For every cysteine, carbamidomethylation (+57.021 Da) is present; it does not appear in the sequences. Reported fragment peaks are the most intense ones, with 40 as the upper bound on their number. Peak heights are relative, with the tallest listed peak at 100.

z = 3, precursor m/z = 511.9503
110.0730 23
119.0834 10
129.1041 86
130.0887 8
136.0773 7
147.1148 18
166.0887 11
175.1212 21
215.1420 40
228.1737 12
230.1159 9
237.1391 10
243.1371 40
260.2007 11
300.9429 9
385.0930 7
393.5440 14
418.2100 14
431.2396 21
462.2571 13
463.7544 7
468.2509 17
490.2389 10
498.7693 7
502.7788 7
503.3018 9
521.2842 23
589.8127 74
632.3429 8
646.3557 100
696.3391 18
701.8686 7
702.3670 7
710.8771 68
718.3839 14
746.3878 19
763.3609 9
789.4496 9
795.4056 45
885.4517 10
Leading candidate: IEIHRPEQLGGER
Chance of being right: 99%
Modified residues: none
Calculated mass: 1532.8059 Da
Precursor error: +15.1 ppm
Taxon: Carnobacterium maltaromaticum
Observed mass: 1532.829 Da
Identified fragments: 110.0730 -> Imm-H, 175.1212 -> y1, 215.1420 -> a2, 243.1371 -> b2, 393.5440 -> y10^3, 418.2100 -> y4, 431.2396 -> y11^3, 468.2509 -> int(PEQL), 521.2842 -> y9^2, 589.8127 -> y10^2, 646.3557 -> y11^2, 701.8686 -> y12-H2O^2, 702.3670 -> y12-NH3^2, 710.8771 -> y12^2, 885.4517 -> y8

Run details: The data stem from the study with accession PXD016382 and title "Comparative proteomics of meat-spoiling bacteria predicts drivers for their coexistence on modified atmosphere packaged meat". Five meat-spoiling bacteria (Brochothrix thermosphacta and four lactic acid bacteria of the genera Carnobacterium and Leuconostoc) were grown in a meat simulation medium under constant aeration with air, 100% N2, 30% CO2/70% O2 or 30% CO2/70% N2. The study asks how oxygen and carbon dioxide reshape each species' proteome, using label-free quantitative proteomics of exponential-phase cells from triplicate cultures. Recorded for this sample: material: bacterial cells; medium: meat simulation medium; time: exponential growth phase. Cleaved with trypsin. Spectra were acquired by HCD fragmentation; the instrument was Q Exactive HF-X.